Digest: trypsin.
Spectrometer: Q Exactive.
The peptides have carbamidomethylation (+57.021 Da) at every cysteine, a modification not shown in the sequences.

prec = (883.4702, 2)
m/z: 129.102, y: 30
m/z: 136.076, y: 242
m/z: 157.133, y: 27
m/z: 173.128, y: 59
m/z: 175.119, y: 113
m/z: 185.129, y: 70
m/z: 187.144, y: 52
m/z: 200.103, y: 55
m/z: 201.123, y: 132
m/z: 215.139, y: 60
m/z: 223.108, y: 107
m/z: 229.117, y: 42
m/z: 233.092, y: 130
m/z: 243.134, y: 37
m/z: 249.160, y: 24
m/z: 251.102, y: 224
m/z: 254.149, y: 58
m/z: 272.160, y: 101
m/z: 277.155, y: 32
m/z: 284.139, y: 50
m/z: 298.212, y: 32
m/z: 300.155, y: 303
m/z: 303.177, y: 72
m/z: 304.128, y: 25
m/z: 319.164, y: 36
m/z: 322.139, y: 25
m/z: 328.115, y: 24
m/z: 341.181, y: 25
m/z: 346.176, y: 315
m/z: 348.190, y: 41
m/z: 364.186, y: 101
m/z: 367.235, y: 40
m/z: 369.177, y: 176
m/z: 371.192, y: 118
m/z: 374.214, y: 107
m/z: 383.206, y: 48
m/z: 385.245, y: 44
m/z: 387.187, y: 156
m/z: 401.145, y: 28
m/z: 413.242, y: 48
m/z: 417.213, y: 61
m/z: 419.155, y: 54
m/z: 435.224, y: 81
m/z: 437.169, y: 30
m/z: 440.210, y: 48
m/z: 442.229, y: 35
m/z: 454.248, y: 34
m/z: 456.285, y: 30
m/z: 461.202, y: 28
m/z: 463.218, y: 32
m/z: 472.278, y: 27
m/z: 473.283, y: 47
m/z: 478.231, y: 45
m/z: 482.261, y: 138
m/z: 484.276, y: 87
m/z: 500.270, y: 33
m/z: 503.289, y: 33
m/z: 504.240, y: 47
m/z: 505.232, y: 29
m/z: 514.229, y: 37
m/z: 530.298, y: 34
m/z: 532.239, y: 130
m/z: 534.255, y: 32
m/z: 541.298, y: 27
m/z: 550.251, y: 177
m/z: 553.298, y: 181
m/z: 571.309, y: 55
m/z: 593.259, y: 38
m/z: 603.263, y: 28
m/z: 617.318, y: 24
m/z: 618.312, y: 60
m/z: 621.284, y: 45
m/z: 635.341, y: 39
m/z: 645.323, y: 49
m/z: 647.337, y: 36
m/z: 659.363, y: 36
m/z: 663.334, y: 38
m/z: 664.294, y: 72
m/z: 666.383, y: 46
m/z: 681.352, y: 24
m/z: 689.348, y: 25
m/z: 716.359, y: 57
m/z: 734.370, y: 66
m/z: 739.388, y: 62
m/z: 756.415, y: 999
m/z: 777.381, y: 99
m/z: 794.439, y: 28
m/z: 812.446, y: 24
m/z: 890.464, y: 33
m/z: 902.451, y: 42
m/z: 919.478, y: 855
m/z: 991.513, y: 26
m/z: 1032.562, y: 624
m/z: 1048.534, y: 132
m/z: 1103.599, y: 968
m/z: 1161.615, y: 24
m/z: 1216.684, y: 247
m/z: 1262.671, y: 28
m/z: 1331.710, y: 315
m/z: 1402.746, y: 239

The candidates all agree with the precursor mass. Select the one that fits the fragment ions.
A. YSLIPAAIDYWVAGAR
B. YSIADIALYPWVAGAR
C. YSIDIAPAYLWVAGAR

It is B, YSIADIALYPWVAGAR. Ion matches (b and y): 9 for A, 18 for B and 10 for C.

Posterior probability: 0.99
What each peak is:
* 175.119 = y1
* 303.177 = y3
* 374.214 = y4
* 473.283 = y5
* 659.363 = y6
* 756.415 = y7
* 919.478 = y8
* 1032.562 = y9
* 1103.599 = y10
* 1216.684 = y11
* 1331.710 = y12
* 1402.746 = y13
* 251.102 = b2
* 364.186 = b3
* 435.224 = b4
* 550.251 = b5
* 663.334 = b6
* 734.370 = b7
* 739.388 = y7-NH3
* 902.451 = y8-NH3
* 233.092 = b2-H2O
* 346.176 = b3-H2O
* 417.213 = b4-H2O
* 532.239 = b5-H2O
* 645.323 = b6-H2O
* 716.359 = b7-H2O
* 223.108 = a2
* 635.341 = a6
* 157.133 = int. IA-CO
* 173.128 = int. SI-CO
* 185.129 = int. IA
* 200.103 = int. AGA
* 201.123 = int. SI
* 229.117 = int. DI
* 249.160 = int. LY-CO
* 254.149 = int. SIA-H2O
* 272.160 = int. SIA
* 277.155 = int. LY
* 284.139 = int. PW
* 298.212 = int. IAL
* 300.155 = int. IAD
* 348.190 = int. ALY
* 371.192 = int. ADIA
* 383.206 = int. PWV
* 387.187 = int. SIAD
* 413.242 = int. IADI
* 136.076 = imm(Y)